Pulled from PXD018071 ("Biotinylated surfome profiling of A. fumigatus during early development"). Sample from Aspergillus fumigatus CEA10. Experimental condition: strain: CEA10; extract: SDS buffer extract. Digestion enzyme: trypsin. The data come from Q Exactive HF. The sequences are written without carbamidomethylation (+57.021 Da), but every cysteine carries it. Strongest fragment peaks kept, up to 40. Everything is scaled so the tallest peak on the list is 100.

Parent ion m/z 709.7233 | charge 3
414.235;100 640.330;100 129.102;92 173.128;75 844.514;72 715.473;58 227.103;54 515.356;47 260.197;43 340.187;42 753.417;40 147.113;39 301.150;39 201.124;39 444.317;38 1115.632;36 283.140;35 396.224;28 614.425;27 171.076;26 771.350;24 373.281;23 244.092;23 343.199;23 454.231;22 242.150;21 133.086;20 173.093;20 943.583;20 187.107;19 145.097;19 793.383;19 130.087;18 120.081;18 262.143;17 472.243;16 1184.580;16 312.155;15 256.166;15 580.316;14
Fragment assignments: 147.113: y(1) +K; 260.197: y(2) +L; 373.281: y(3) +I; 444.317: y(4) +A; 515.356: y(5) +A; 614.425: y(6) +V; 715.473: y(7) +T; 844.514: y(8) +E; 943.583: y(9) +V; 1115.632: y(11) +GD; 301.150: b(3) +DGK; 414.235: b(4) +I; 640.330: b(6) +PE; 753.417: b(7) +I; 1184.580: b(12); 129.102: y(1)-H2O; 130.087: y(1)-NH3; 283.140: b(3)-H2O; 396.224: b(4)-H2O; 312.155: b(6)-NH3^2; 145.097: TA-CO internal; 173.093: TA internal; 173.128: IS-CO internal; 201.124: IS internal; 227.103: PE internal; 242.150: VAA internal; 244.092: AGD internal; 256.166: AAI internal; 340.187: IPE internal; 343.199: TVAA internal
Peptide matches:
1. DGKIPEISTAGDVETVAAILK, 99%
PTMs: none | Elemental formula: C93H159N23O33 | Backbone bonds with an ion: 14 of 20 | Observed mass: 2126.148 Da | Order not shown by the fragments: D1-K3, P5-E6, S8-A10, G11-D12